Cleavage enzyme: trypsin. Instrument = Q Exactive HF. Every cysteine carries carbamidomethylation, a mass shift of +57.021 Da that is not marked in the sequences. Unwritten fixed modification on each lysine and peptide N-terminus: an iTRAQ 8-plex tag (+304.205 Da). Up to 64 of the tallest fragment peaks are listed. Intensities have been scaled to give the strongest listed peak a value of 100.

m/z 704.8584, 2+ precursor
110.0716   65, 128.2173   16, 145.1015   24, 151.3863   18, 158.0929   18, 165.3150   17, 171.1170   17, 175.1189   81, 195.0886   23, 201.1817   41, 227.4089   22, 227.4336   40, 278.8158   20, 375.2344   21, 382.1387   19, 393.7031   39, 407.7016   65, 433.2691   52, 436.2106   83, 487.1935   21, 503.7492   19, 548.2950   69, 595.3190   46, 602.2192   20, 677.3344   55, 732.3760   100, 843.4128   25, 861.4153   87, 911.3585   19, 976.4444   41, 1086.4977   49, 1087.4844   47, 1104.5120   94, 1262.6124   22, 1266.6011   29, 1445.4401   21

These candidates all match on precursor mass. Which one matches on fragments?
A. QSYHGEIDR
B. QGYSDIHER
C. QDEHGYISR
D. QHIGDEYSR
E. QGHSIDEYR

The answer is C. The b and y ion matches total 4 for A, 3 for B, 11 for C, 3 for D and 3 for E.

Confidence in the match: confident, 99%
Peak labels: y6 (732.3760) | y7 (861.4153) | b5^2 (436.2106) | y1 (175.1189) | b2 (548.2950) | b4^2 (407.7016) | imm H (110.0716) | b3 (677.3344) | b1 (433.2691) | y5 (595.3190) | y8 (976.4444) | y7-18 (843.4128) | int HG (195.0886) | y3 (375.2344) | int EHGY (487.1935) | y1-17 (158.0929)